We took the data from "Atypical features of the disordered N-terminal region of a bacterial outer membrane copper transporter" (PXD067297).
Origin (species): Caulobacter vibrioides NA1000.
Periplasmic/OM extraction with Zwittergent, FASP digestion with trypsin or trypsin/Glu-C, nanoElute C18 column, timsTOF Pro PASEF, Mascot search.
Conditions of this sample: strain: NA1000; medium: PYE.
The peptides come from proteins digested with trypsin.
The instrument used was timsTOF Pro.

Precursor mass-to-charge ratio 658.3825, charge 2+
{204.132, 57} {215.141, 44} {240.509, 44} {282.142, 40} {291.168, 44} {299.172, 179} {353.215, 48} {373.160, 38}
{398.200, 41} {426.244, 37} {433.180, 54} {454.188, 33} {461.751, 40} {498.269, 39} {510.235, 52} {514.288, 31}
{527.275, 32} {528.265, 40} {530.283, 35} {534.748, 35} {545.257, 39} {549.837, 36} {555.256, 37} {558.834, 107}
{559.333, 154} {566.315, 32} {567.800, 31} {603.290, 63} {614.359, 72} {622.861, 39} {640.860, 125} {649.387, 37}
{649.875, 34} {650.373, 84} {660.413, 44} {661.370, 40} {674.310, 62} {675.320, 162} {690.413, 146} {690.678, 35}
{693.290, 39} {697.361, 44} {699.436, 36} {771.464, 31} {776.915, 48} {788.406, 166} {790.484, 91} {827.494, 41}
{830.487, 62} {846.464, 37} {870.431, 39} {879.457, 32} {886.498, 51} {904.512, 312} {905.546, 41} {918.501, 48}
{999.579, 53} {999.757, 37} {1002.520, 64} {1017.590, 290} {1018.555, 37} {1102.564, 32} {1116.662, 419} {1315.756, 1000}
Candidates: {"AQVIDVTK[+57.0215]LSGK": "70%"}
Observed mass: 1314.750 Da
Matched peaks: 204.132 is y2, 291.168 is y3, 690.413 is y6, 904.512 is y8, 1017.590 is y9, 1116.662 is y10, 558.834 is y10 2+, 622.861 is y11 2+, 299.172 is b3, 527.275 is b5, 771.464 is y7-H2O, 886.498 is y8-H2O, 999.579 is y9-H2O, 549.837 is y10-H2O 2+, 614.359 is y11-NH3 2+, 282.142 is b3-NH3, 649.387 is precursor-H2O 2+, 649.875 is precursor-NH3 2+, 1315.756 is precursor